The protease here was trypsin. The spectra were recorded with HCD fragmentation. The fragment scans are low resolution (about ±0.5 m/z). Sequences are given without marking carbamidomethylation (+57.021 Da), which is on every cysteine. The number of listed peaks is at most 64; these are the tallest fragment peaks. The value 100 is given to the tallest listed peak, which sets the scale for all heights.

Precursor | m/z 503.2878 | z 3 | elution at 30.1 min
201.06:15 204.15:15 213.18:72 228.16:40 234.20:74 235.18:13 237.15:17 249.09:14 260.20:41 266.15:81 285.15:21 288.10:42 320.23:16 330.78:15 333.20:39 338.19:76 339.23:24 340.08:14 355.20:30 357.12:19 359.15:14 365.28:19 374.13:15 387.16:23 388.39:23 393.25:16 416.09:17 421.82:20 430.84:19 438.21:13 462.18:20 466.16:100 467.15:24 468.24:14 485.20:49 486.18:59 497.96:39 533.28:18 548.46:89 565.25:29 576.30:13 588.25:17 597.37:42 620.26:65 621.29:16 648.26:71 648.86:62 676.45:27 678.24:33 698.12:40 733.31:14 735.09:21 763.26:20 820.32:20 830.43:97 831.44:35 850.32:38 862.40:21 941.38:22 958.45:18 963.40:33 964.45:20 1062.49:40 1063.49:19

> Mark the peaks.
ion	m/z
y2 +KS	234.20
y3 +V	333.20
y4 +E	462.18
y5 +A	533.28
y6 +S	620.26
y7 +I	733.31
y8 +P	830.43
y9 +Q	958.45
y10++ +H	548.46
y12++ +TV	648.26
y13++ +V	698.12
b2 +LV	213.18
b6	678.24
b7++ +P	388.39
b11++	588.25
y6 M+1	621.29
y8 M+1	831.44

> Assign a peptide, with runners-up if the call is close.
1) LVTVHQPISAEVKS, 0.99

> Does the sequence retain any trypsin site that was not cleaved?
Uncut after K13; total 1.